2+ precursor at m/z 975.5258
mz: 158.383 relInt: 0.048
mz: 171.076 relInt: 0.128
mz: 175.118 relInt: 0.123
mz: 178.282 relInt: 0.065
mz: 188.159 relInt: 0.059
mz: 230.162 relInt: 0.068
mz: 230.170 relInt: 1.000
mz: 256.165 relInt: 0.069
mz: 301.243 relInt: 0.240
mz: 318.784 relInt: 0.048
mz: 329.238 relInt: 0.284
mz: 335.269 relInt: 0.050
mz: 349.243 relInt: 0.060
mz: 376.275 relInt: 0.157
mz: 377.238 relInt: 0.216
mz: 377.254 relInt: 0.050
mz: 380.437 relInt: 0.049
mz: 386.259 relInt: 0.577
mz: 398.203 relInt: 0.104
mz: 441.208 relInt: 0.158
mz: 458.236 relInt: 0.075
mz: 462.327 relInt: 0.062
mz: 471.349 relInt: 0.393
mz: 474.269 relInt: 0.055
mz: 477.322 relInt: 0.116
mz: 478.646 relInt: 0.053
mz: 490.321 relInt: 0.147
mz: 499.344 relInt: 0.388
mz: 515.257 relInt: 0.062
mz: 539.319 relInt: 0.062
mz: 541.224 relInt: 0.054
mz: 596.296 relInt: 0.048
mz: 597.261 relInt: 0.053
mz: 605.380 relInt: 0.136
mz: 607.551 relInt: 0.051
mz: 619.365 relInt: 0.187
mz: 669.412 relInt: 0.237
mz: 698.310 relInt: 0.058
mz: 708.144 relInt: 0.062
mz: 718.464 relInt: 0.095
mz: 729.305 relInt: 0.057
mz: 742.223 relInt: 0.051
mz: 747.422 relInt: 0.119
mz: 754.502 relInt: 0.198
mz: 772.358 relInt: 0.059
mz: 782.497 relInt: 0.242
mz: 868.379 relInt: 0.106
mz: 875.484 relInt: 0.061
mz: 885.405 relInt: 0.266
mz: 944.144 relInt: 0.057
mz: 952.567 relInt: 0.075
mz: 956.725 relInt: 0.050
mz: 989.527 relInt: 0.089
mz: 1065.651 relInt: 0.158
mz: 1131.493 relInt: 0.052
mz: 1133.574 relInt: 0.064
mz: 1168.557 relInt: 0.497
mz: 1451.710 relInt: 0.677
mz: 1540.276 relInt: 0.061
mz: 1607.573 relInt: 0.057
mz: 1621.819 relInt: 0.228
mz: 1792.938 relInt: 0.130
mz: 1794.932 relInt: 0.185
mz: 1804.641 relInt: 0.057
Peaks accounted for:
175.118	y1 +R
458.236	y4 +P(ox)P(ox)G
515.257	y5 +G
772.358	y8 +GP(ox)S
885.405	y9 +P(ox)
1168.557	y12 +P(ox)GL
1451.710	y15 +P(ox)GL
1621.819	y17 +GL
329.238	b1 +(tmt)-V
386.259	b2 +G
499.344	b3 +L
669.412	b5 +P(ox)G
782.497	b6 +L
952.567	b8 +P(ox)G
1065.651	b9 +L
441.208	y4-NH3
698.310	y7-NH3
868.379	y9-NH3
301.243	a1
471.349	a3
754.502	a6
171.076	P(ox)G internal
541.224	P(ox)GP(ox)SGP(ox) internal
230.170	intact tag
Putative peptide: (tmt)-VGLP(ox)GLP(ox)GLP(ox)GP(ox)SGP(ox)P(ox)GR, 75%
Measured neutral mass: 1949.037 Da

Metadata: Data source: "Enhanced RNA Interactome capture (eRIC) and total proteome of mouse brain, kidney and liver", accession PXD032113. Organism of origin: Mus musculus. The peptides come from proteins digested with trypsin. Spectra were acquired on Orbitrap Fusion Lumos.